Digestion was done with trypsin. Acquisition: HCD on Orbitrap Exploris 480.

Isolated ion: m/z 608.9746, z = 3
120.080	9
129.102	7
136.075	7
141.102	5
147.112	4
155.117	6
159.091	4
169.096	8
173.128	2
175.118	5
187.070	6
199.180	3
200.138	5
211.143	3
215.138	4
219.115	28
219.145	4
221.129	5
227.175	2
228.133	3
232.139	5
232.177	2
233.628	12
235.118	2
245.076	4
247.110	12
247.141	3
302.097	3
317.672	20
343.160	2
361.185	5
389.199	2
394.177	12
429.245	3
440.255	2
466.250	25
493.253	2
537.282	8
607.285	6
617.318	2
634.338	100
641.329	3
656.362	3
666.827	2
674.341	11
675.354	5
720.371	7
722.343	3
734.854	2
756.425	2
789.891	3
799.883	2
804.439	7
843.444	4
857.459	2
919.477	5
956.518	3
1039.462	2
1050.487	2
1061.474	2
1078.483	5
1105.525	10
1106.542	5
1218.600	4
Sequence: M(ox)VFVNLGEDGLPAPHGR
Confidence: 99%
Formula: C80H125N23O24S | Intensity explained: 77% | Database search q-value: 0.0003 | Residues whose order the peaks leave open: M1-V2, G7-E8, P14-H15
Peak assignments: 120.080 [immonium F], 141.102 [int PA-CO], 169.096 [int PA], 175.118 [y1], 187.070 [int GE], 200.138 [int NL-CO], 211.143 [int LP], 219.115 [a2], 228.133 [int NL], 232.139 [y2], 233.628 [y4++], 235.118 [int PH], 245.076 [int ED], 247.110 [b2], 247.141 [int VF], 302.097 [int GED], 317.672 [y6++], 361.185 [int FVN], 394.177 [b3], 429.245 [b4-CH4SO], 466.250 [y4], 493.253 [b4], 537.282 [y5], 607.285 [b5], 617.318 [y6-NH3], 634.338 [y6], 666.827 [y13++], 720.371 [b6], 789.891 [y15++], 804.439 [y8], 919.477 [y9], 1050.487 [a10], 1061.474 [b10-NH3], 1078.483 [b10], 1105.525 [y11], 1218.600 [y12]